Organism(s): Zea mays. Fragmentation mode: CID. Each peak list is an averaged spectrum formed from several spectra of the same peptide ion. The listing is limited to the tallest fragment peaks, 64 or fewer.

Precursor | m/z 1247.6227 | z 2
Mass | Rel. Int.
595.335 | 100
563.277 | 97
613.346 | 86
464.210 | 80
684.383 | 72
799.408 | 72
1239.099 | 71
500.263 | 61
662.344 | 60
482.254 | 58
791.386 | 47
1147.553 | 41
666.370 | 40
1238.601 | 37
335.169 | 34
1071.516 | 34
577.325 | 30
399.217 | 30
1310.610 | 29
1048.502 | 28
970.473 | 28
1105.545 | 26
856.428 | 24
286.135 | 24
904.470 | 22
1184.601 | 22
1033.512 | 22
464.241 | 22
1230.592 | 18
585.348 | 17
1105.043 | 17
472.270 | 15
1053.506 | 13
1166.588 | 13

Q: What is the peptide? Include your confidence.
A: EGVITIADGNTLYNELEVVEGMK
Match probability: 98%

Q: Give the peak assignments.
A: 286.135 b3 | 335.169 y3 | 399.217 b4 | 464.210 y4 | 472.270 a5 | 482.254 b5-18 | 500.263 b5 | 563.277 y5 | 585.348 a6 | 595.335 b6-18 | 613.346 b6 | 662.344 y6 | 666.370 b7-18 | 684.383 b7 | 791.386 y7 | 799.408 b8 | 856.428 b9 | 904.470 y8 | 970.473 b10 | 1033.512 y9 | 1048.502 y19^2 | 1053.506 b11-18 | 1071.516 b11 | 1105.043 y20^2 | 1105.545 y20^2 13C | 1147.553 y10 | 1166.588 b12-18 | 1184.601 b12 | 1238.601 precursor-18^2 | 1239.099 precursor-17^2 | 1310.610 y11

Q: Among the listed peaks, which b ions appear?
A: b3, b4, b5, b6, b7, b8, b9, b10, b11 and b12.

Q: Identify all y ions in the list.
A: y3, y4, y5, y6, y7, y8, y9, y10, y11, y19 and y20.

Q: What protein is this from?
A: Chaperonin CPN60-1, mitochondrial (CPN60I, P29185), residues 205 to 227 (shared; other genes: 1).

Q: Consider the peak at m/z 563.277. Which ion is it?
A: That peak, m/z 563.277, is y5: the last 5 residues (VEGMK), charge 1+.